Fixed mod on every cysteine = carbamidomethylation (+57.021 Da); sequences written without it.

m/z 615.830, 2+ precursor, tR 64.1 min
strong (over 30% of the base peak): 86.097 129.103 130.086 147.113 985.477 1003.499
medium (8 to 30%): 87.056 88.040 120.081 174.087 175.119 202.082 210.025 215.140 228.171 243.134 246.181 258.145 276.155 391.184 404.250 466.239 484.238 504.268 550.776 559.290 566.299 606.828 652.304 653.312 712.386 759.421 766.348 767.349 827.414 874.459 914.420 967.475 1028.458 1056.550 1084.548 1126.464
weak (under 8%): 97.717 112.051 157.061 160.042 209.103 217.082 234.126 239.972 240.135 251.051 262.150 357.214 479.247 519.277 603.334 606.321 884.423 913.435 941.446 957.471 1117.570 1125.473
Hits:
- VKEDGVVIDEK, 0.99
Modifications: none
Elemental formula: C53H91N13O20
Calculated monoisotopic mass: 1229.6503 Da
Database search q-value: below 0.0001
Species: Staphylococcus aureus
Measured neutral mass: 1229.645 Da
Order not shown by the fragments: G5-V6
Matched peaks: L/I immonium = 86.097, D immonium = 88.040, y1-H2O = 129.103, y1-NH3 = 130.086, y1 = 147.113, b2 = 228.171, y2-H2O = 258.145, y2 = 276.155, b3 = 357.214, y3 = 391.184, y4 = 504.268, y10++ = 566.299, y5 = 603.334, p-H2O++ = 606.828, y7 = 759.421, y8 = 874.459, y9-H2O = 985.477, y9 = 1003.499, b10 = 1084.548
Further peaks fit a co-eluting peptide: IPVRMDDGTVK [z=2] - y2 = 246.181, y4 = 404.250, y5 = 519.277, b6 = 712.386, b7 = 827.414, y10 = 1117.570

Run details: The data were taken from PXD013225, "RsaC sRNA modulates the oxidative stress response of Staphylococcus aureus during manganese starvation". The sample under study is from Staphylococcus aureus. The sample: material: cytoplasmic proteins; method: label-free nanoLC-MS/MS. Proteins were proteolysed with trypsin.